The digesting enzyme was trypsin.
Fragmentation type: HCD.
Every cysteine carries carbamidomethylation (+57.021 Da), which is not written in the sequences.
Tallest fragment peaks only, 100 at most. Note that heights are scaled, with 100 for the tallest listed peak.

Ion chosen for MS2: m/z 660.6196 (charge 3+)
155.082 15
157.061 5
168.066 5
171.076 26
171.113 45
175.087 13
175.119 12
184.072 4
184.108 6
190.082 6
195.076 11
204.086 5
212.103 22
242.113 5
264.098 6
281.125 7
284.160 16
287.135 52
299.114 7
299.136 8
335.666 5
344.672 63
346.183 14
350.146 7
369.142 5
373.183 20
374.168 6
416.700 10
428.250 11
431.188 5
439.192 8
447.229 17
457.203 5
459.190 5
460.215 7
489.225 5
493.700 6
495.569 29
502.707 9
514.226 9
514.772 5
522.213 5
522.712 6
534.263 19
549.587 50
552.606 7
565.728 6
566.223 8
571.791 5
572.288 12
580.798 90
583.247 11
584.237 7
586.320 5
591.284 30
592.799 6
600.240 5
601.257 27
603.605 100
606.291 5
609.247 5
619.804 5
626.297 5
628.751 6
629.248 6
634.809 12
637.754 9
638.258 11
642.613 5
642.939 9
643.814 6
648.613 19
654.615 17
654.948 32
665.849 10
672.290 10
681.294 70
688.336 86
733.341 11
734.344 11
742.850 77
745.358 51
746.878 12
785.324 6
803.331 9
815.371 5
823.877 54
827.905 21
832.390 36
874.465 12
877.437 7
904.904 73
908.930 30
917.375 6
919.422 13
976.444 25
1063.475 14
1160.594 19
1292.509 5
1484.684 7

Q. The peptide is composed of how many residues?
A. The peptide is 21 residues long.

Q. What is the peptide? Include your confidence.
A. NPSSAGSW(+15.99)NSGSSGPGSTGNR
Confidence: probable, 90%

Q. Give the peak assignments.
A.
| m/z | ion |
|---|---|
| 175.119 | y1 |
| 184.108 | a2 |
| 195.076 | b2-NH3 |
| 212.103 | b2 |
| 242.113 | internal-SGP |
| 281.125 | b3-H2O |
| 299.136 | b3 |
| 335.666 | y7-H2O++ |
| 344.672 | y7++ |
| 346.183 | y3 |
| 369.142 | b4-NH3 |
| 373.183 | y8++ |
| 416.700 | y9++ |
| 439.192 | b5-H2O |
| 447.229 | y4 |
| 457.203 | b5 |
| 460.215 | y10++ |
| 514.226 | b6 |
| 534.263 | y5 |
| 583.247 | b7-H2O |
| 584.237 | b7-NH3 |
| 591.284 | y6 |
| 601.257 | b7 |
| 654.615 | precursor-H2O+++ |
| 654.948 | precursor-NH3+++ |
| 681.294 | y14-H2O++ |
| 688.336 | y7 |
| 745.358 | y8 |
| 785.324 | b8-H2O |
| 803.331 | b8 |
| 815.371 | y9-NH3 |
| 832.390 | y9 |
| 917.375 | b9 |
| 919.422 | y10 |
| 976.444 | y11 |
| 1063.475 | y12 |
| 1292.509 | b14 |

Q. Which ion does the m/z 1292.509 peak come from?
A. At m/z 1292.509: b14, corresponding to the first 14 residues (NPSSAGSWNSGSSG), charge 1+.